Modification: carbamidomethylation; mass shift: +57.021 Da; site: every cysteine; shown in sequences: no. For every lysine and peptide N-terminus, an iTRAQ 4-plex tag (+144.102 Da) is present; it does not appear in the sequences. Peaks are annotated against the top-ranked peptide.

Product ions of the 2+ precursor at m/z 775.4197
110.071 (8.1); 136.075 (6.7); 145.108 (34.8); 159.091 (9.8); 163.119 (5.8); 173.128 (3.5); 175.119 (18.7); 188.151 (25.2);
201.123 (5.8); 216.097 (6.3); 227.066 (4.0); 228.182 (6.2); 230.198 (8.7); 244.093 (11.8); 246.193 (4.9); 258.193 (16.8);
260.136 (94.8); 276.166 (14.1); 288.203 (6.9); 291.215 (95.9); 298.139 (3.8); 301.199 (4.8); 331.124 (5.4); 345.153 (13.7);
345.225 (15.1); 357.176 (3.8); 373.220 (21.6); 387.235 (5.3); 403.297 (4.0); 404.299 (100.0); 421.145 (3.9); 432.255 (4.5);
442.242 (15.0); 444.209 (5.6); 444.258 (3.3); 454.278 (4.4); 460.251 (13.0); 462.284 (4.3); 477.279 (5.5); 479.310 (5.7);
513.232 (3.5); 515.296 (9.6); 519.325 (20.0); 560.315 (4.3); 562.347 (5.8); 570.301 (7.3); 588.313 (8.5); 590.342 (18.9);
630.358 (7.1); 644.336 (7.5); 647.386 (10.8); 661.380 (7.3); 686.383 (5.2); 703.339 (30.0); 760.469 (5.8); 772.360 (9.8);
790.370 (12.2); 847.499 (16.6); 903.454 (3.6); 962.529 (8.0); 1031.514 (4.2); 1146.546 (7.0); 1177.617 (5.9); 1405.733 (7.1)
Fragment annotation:
* 291.215 = y(1) +K
* 404.299 = y(2) +I
* 519.325 = y(3) +D
* 647.386 = y(4) +Q
* 760.469 = y(5) +L
* 847.499 = y(6) +S
* 962.529 = y(7) +D
* 1177.617 = y(9) +SQ
* 260.136 = b(1) +D
* 373.220 = b(2) +I
* 460.251 = b(3) +S
* 588.313 = b(4) +Q
* 703.339 = b(5) +D
* 790.370 = b(6) +S
* 903.454 = b(7) +L
* 1031.514 = b(8) +Q
* 1146.546 = b(9) +D
* 630.358 = y(4)-17
* 442.242 = b(3)-18
* 570.301 = b(4)-18
* 772.360 = b(6)-18
* 345.225 = a(2)
* 432.255 = a(3)
* 560.315 = a(4)
* 173.128 = IS-28 internal
* 201.123 = IS internal
* 216.097 = SQ internal
* 244.093 = QD internal
* 331.124 = SQD internal
* 357.176 = LQD internal
* 444.209 = ISQD internal
* 145.108 = tag ion
Interpretation: DISQDSLQDIK
Match confidence: confident, 99%
Alternative assignments: nothing close
Mods: only the fixed ones; Monoisotopic mass: 1548.8239 Da; Precursor error: +0.6 ppm; Explained intensity: 70%; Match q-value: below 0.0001; Species: Mus musculus; Measured neutral mass: 1548.825 Da; Residues whose order the peaks leave open: none

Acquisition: Taxonomy: Mus musculus. Sample conditions: material: sperm; itraq mix: Cmtm4 knockout and wild type. The peptides come from proteins digested with trypsin. Recorded on Q Exactive.